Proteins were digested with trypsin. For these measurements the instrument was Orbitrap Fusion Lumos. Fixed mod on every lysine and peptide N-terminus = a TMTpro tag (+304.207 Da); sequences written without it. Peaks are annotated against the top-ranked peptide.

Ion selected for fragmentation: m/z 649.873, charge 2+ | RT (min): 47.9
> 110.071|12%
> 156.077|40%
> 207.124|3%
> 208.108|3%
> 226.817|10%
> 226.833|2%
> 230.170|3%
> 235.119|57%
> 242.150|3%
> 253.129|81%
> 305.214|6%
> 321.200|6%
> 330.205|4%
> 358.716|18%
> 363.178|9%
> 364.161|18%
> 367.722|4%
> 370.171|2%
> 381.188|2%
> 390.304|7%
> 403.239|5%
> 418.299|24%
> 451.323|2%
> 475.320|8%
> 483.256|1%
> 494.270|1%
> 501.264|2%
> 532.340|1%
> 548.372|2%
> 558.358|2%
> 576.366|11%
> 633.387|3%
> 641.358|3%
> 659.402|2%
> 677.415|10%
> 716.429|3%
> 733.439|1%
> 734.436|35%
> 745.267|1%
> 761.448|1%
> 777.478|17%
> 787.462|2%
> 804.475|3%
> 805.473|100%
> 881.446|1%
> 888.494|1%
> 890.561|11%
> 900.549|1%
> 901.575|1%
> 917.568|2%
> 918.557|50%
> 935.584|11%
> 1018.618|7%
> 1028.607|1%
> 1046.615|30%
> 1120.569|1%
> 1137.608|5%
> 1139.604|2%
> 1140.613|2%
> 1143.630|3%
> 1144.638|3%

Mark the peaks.
y1 (156.077), y2 (253.129), y3 (381.188), y4 (494.270), y9 (881.446), b1 (418.299), b2 (475.320), b3 (576.366), b4 (677.415), b5 (734.436), b6 (805.473), b7 (918.557), b8 (1046.615), y2-H2O (235.119), y3-H2O (363.178), y3-NH3 (364.161), b3-H2O (558.358), b4-H2O (659.402), b5-H2O (716.429), b6-H2O (787.462), b7-H2O (900.549), b8-H2O (1028.607), a1 (390.304), a3 (548.372), a6 (777.478), a7 (890.561), a8 (1018.618), precursor-NH3²⁺ (641.358), internal IQ (242.150), immonium H (110.071), tag ion (305.214)

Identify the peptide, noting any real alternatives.
IGTTGAIQPH
Estimated probability: 0.99

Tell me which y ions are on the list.
y1, y2, y3, y4 and y9.

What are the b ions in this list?
b1, b2, b3, b4, b5, b6, b7 and b8.